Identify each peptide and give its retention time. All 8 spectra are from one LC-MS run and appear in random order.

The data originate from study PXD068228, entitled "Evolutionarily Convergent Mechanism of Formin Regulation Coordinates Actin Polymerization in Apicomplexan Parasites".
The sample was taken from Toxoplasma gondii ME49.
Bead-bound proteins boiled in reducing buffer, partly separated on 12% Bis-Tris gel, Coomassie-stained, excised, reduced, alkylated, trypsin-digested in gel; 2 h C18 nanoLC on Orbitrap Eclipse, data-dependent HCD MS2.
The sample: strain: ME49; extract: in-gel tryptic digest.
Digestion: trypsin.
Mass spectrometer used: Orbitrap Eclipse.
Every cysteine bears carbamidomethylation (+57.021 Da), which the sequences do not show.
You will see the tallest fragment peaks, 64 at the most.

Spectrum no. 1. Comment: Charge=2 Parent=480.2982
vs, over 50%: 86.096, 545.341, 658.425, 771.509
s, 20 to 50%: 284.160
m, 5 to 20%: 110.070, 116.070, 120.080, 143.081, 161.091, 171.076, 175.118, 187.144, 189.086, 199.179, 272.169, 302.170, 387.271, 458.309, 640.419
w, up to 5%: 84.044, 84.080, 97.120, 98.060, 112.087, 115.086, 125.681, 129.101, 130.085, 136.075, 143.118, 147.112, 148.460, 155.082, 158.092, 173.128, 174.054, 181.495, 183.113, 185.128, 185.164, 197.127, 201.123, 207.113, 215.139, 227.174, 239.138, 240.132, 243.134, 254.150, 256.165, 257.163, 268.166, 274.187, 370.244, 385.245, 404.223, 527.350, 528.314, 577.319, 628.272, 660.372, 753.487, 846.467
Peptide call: STLLSALVR (prob. 99%)
Peak assignments: [(86.096, "immonium L/I"), (112.087, "immonium R-NH3"), (158.092, "y1-NH3+"), (161.091, "a2+"), (171.076, "b2-H2O+"), (173.128, "int. LS-CO"), (175.118, "y1+"), (183.113, "int. LS-H2O"), (185.128, "int. AL"), (187.144, "int. TL-CO"), (189.086, "b2+"), (197.127, "int. TL-H2O"), (199.179, "int. LL-CO"), (201.123, "int. LS"), (215.139, "int. TL"), (227.174, "int. LL"), (257.163, "y2-NH3+"), (274.187, "y2+"), (284.160, "b3-H2O+"), (302.170, "b3+"), (370.244, "y3-NH3+"), (385.245, "int. LLSA"), (387.271, "y3+"), (458.309, "y4+"), (528.314, "y5-NH3+"), (545.341, "y5+"), (640.419, "y6-H2O+"), (658.425, "y6+"), (771.509, "y7+")]
RT (min): 74.1

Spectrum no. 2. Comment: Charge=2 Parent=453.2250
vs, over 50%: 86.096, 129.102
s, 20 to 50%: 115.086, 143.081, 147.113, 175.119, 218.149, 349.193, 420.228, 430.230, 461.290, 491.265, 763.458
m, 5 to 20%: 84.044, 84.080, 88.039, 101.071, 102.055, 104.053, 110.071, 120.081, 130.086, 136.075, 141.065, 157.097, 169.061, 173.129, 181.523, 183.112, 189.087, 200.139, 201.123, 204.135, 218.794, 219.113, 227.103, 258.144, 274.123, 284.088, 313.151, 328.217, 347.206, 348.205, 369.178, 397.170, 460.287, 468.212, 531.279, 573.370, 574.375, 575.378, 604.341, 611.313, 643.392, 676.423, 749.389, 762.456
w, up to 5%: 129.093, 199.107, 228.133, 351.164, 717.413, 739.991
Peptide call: EGDLAAMAK (prob. 99%)
Peak assignments: [(84.044, "immonium E-H2O"), (84.080, "immonium K-NH3"), (86.096, "immonium L/I"), (88.039, "immonium D"), (102.055, "a1+"), (104.053, "immonium M"), (129.102, "y1-H2O+"), (130.086, "y1-NH3+"), (147.113, "y1+"), (169.061, "b2-H2O+"), (200.139, "y2-H2O+"), (201.123, "y2-NH3+"), (218.149, "y2+"), (274.123, "int. AAM"), (284.088, "b3-H2O+"), (349.193, "y3+"), (397.170, "b4-H2O+"), (420.228, "y4+"), (468.212, "b5-H2O+"), (491.265, "y5+"), (604.341, "y6+")]
RT (min): 25.8

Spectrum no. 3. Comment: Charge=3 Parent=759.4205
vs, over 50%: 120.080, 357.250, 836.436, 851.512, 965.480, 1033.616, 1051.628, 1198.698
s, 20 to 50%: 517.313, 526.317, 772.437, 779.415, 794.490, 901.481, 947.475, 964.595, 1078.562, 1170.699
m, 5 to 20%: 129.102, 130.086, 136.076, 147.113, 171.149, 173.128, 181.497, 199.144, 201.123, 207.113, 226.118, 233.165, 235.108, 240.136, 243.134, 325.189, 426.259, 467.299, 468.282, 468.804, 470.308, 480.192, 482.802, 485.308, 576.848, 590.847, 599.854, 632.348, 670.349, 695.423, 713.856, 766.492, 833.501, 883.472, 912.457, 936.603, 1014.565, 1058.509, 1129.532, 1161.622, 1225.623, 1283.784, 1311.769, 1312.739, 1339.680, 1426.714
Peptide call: SLLRPQVGLSFIEGFM[Oxidation]QPIK (prob. 99%)
Peak assignments: [(120.080, "immonium F"), (129.102, "y1-H2O+"), (130.086, "y1-NH3+"), (147.113, "y1+"), (173.128, "a2+"), (201.123, "b2+"), (207.113, "int. SF-CO"), (226.118, "int. PQ"), (235.108, "int. SF"), (243.134, "int. IE"), (325.189, "int. PQV"), (357.250, "y3+"), (426.259, "b8++"), (467.299, "y4-H2O+"), (468.282, "y4-NH3+"), (470.308, "b4+"), (480.192, "int. GFM[Oxidation]Q"), (482.802, "b9++"), (485.308, "y4+"), (517.313, "b10-H2O++"), (526.317, "b10++"), (590.847, "b11-H2O++"), (599.854, "b11++"), (632.348, "y5+"), (695.423, "b6+"), (766.492, "a7+"), (772.437, "y7-CH4SO+"), (779.415, "y6+"), (794.490, "b7+"), (833.501, "b8-H2O+"), (836.436, "y7+"), (851.512, "b8+"), (901.481, "y8-CH4SO+"), (936.603, "a9+"), (947.475, "y8-H2O+"), (964.595, "b9+"), (965.480, "y8+"), (1014.565, "y9-CH4SO+"), (1033.616, "b10-H2O+"), (1051.628, "b10+"), (1078.562, "y9+"), (1170.699, "a11+"), (1198.698, "b11+"), (1225.623, "y10+"), (1283.784, "a12+"), (1311.769, "b12+")]
RT (min): 99.3

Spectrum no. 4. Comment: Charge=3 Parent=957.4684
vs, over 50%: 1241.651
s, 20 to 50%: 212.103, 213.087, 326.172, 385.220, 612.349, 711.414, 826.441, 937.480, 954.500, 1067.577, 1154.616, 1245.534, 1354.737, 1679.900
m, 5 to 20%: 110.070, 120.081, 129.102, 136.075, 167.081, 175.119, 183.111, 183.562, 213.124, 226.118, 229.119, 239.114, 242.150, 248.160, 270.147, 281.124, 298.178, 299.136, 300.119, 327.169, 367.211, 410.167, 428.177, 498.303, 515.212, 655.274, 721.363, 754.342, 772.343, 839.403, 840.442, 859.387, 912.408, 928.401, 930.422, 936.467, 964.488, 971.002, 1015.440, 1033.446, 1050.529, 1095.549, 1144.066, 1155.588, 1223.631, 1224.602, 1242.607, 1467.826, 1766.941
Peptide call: ASPNSESGTVSSSPDLLSSLQDVNIHTK (prob. 99%)
Peak assignments: [(110.070, "immonium H"), (129.102, "y1-H2O+"), (212.103, "int. PN"), (213.087, "int. PD"), (229.119, "int. DL"), (239.114, "int. HT"), (242.150, "int. LQ"), (248.160, "y2+"), (281.124, "int. SPN-H2O"), (299.136, "int. SPN"), (300.119, "int. SPD"), (326.172, "int. PDL"), (367.211, "y3-H2O+"), (385.220, "y3+"), (428.177, "int. PNSE"), (498.303, "y4+"), (515.212, "int. PNSES"), (612.349, "y5+"), (655.274, "b7-H2O+"), (711.414, "y6+"), (826.441, "y7+"), (840.442, "y15++"), (912.408, "b10-H2O+"), (930.422, "b10+"), (937.480, "y8-NH3+"), (954.500, "y8+"), (971.002, "y18++"), (1067.577, "y9+"), (1154.616, "y10+"), (1223.631, "y11-H2O+"), (1241.651, "y11+"), (1242.607, "y24-NH3++"), (1354.737, "y12+"), (1467.826, "y13+"), (1679.900, "y15+"), (1766.941, "y16+")]
RT (min): 80.6

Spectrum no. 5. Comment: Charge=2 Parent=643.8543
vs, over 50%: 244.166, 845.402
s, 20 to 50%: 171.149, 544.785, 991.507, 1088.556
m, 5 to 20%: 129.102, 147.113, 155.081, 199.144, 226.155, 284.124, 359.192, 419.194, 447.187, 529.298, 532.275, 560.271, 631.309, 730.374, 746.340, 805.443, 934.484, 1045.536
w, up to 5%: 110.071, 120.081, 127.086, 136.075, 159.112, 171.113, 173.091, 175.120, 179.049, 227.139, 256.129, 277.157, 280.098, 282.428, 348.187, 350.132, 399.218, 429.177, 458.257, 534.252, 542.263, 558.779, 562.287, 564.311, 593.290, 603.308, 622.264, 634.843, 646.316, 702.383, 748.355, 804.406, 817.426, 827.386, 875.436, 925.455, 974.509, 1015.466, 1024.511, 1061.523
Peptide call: VVPGEYLAVDPK (prob. 99%)
Peak assignments: [(127.086, "int. PG-CO"), (129.102, "y1-H2O+"), (136.075, "immonium Y"), (147.113, "y1+"), (155.081, "int. PG"), (171.113, "int. AV"), (171.149, "a2+"), (199.144, "b2+"), (226.155, "y2-H2O+"), (227.139, "y2-NH3+"), (244.166, "y2+"), (277.157, "int. YL"), (284.124, "int. PGE"), (350.132, "int. GEY"), (359.192, "y3+"), (447.187, "int. PGEY"), (458.257, "y4+"), (529.298, "y5+"), (544.785, "y10++"), (560.271, "int. PGEYL"), (631.309, "int. PGEYLA"), (634.843, "p-H2O++"), (805.443, "y7+"), (934.484, "y8+"), (991.507, "y9+"), (1088.556, "y10+")]
RT (min): 60.6

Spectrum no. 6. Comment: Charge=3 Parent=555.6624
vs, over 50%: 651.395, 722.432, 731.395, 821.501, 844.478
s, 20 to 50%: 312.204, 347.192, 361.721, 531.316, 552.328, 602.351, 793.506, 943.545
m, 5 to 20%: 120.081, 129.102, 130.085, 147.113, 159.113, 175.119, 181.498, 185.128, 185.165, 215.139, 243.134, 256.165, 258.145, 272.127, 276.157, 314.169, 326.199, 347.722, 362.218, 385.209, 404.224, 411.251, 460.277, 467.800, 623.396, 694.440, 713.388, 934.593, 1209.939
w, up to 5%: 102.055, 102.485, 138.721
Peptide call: ALRPNVAVLEAALAEK (prob. 99%)
Peak assignments: [(102.055, "immonium E"), (129.102, "y1-H2O+"), (130.085, "y1-NH3+"), (147.113, "y1+"), (185.128, "b2+"), (215.139, "int. LE-CO"), (243.134, "int. LE"), (256.165, "int. AAL"), (258.145, "y2-H2O+"), (276.157, "y2+"), (314.169, "int. LEA"), (326.199, "b6++"), (347.192, "y3+"), (361.721, "b7++"), (385.209, "int. LEAA"), (411.251, "b8++"), (460.277, "y4+"), (467.800, "b9++"), (531.316, "y5+"), (552.328, "b5+"), (602.351, "y6+"), (623.396, "a6+"), (651.395, "b6+"), (694.440, "a7+"), (713.388, "y7-H2O+"), (722.432, "b7+"), (731.395, "y7+"), (793.506, "a8+"), (821.501, "b8+"), (844.478, "y8+"), (934.593, "b9+"), (943.545, "y9+")]
RT (min): 79.7

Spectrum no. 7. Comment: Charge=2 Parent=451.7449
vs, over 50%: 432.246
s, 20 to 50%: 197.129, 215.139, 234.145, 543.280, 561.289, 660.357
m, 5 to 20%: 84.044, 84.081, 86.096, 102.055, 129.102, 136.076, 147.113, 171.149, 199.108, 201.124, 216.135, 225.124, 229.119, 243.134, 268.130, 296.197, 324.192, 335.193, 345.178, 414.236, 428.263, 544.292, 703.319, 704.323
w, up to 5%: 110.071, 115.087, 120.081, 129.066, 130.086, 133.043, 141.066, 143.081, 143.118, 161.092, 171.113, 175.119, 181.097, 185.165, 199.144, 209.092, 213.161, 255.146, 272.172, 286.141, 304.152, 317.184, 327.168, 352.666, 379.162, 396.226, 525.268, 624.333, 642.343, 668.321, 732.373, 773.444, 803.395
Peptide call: ELVEPTSK (prob. 99%)
Peak assignments: [(84.044, "immonium E-H2O"), (84.081, "immonium K-NH3"), (86.096, "immonium L/I"), (102.055, "a1+"), (129.102, "y1-H2O+"), (130.086, "y1-NH3+"), (147.113, "y1+"), (171.113, "int. PT-CO"), (181.097, "int. PT-H2O"), (185.165, "int. LV-CO"), (199.108, "int. PT"), (201.124, "int. VE-CO"), (213.161, "int. LV"), (215.139, "a2+"), (216.135, "y2-H2O+"), (225.124, "b2-H2O+"), (229.119, "int. VE"), (234.145, "y2+"), (243.134, "b2+"), (268.130, "int. PTS-H2O"), (286.141, "int. PTS"), (317.184, "y3-H2O+"), (324.192, "b3-H2O+"), (335.193, "y3+"), (414.236, "y4-H2O+"), (432.246, "y4+"), (543.280, "y5-H2O+"), (561.289, "y5+"), (642.343, "y6-H2O+"), (660.357, "y6+"), (773.444, "y7+")]
RT (min): 16.9

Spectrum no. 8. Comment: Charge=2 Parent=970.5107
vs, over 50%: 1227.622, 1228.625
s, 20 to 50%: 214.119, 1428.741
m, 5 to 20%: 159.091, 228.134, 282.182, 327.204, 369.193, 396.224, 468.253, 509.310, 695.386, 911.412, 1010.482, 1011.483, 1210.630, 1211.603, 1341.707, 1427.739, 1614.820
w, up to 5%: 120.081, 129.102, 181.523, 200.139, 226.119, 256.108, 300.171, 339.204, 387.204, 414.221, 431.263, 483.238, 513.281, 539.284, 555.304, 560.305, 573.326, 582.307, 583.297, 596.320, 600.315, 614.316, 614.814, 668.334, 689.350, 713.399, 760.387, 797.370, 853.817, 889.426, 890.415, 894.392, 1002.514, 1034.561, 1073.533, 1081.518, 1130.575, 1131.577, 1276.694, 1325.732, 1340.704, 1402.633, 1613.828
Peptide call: VNIWSLPGALEAEENVAK (prob. 99%)
Peak assignments: [(129.102, "y1-H2O+"), (159.091, "immonium W"), (200.139, "y2-H2O+"), (214.119, "b2+"), (226.119, "int. PGA"), (327.204, "b3+"), (339.204, "int. LPGA"), (369.193, "int. IWS-H2O"), (387.204, "int. IWS"), (431.263, "y4+"), (513.281, "b4+"), (539.284, "int. PGALEA"), (560.305, "y5+"), (582.307, "b5-H2O+"), (600.315, "b5+"), (614.316, "y12++"), (689.350, "y6+"), (695.386, "b6-H2O+"), (713.399, "b6+"), (760.387, "y7+"), (889.426, "y8+"), (1002.514, "y9+"), (1034.561, "b10-NH3+"), (1130.575, "y11+"), (1131.577, "y11+ isotope"), (1227.622, "y12+"), (1340.704, "y13+"), (1427.739, "y14+"), (1613.828, "y15+")]
RT (min): 101.0